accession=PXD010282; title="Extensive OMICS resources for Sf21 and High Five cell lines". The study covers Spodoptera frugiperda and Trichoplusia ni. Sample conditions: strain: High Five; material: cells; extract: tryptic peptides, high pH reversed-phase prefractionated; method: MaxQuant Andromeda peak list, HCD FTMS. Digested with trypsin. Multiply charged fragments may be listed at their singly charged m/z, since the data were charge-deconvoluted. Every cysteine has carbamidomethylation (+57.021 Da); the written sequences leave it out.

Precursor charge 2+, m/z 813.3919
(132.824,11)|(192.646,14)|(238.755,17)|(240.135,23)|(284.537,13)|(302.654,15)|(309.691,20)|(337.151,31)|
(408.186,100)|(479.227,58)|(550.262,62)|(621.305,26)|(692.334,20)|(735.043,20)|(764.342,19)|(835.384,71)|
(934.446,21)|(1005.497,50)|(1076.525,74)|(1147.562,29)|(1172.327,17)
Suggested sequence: [-17.0265]-QQPAAAAAVAADSSAADK (high, 90%)
Modified residues: cyclisation to pyroglutamate on the N-terminus | Elemental formula: C67H108N20O27 | Theoretical neutral mass: 1624.7693 Da | Precursor error: -0.0 ppm | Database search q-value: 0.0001
Annotated peaks:
(132.824,11) ?|(192.646,14) ?|(238.755,17) ?|(240.135,23) internal PAA|(284.537,13) ?|(302.654,15) ?|(309.691,20) ?|(337.151,31) b3|
(408.186,100) b4|(479.227,58) b5|(550.262,62) b6|(621.305,26) b7|(692.334,20) b8|(735.043,20) ?|(764.342,19) y8|(835.384,71) y9|
(934.446,21) y10|(1005.497,50) y11|(1076.525,74) y12|(1147.562,29) y13|(1172.327,17) ?